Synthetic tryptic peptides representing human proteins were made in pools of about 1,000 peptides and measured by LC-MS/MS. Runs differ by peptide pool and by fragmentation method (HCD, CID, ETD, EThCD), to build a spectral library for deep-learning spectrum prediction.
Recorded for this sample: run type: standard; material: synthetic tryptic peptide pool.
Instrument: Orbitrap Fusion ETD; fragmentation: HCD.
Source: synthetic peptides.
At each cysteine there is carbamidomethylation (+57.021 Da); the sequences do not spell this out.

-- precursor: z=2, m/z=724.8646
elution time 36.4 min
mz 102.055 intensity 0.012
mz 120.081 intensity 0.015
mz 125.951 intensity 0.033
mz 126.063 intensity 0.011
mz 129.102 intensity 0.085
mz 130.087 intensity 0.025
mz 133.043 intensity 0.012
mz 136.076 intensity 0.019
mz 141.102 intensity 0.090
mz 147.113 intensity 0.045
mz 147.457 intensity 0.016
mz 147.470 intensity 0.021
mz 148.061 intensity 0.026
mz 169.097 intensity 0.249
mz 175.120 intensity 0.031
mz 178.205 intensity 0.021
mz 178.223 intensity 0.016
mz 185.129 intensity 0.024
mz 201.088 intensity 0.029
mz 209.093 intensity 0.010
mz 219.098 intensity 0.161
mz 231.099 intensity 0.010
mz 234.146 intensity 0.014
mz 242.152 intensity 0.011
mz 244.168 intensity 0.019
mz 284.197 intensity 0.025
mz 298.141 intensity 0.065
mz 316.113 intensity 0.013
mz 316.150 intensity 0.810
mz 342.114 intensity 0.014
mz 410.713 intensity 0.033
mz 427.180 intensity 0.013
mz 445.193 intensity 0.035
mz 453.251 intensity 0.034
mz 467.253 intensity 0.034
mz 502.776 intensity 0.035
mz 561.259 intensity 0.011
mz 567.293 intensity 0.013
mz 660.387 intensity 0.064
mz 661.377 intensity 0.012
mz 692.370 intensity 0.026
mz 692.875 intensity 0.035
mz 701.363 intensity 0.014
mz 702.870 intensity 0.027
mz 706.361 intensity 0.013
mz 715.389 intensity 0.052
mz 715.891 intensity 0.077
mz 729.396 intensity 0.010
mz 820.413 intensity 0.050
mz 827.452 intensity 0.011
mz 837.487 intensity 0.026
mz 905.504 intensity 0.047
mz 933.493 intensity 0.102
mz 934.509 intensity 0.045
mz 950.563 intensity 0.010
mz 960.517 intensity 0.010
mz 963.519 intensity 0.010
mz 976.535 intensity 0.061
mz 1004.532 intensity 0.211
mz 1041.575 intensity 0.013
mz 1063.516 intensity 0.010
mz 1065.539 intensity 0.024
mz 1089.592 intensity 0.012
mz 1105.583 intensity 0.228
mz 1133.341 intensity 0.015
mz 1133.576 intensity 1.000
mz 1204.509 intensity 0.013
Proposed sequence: AGLRYVCLAEPAE, probability 99%
PTMs: only the fixed ones; Monoisotopic mass: 1447.7129 Da; Share of listed intensity explained: 80%; Cleavages seen: 8 of 12; Neutral mass: 1447.715 Da
Peak annotations: E immonium at 102.055 | C(cam) immonium at 133.043 | Y immonium at 136.076 | internal PA-CO at 141.102 | y1 at 148.061 | internal PA at 169.097 | internal LA at 185.129 | y2-H2O at 201.088 | y2 at 219.098 | b3 at 242.152 | y3-H2O at 298.141 | y3 at 316.150 | b7^2 at 410.713 | y4-H2O at 427.180 | y4 at 445.193 | b8^2 at 467.253 | b9^2 at 502.776 | b10^2 at 567.293 | b6 at 660.387 | b7 at 820.413 | a8 at 905.504 | b8 at 933.493 | b8+i at 934.509 | a9 at 976.535 | b9 at 1004.532 | a10 at 1105.583 | b10 at 1133.576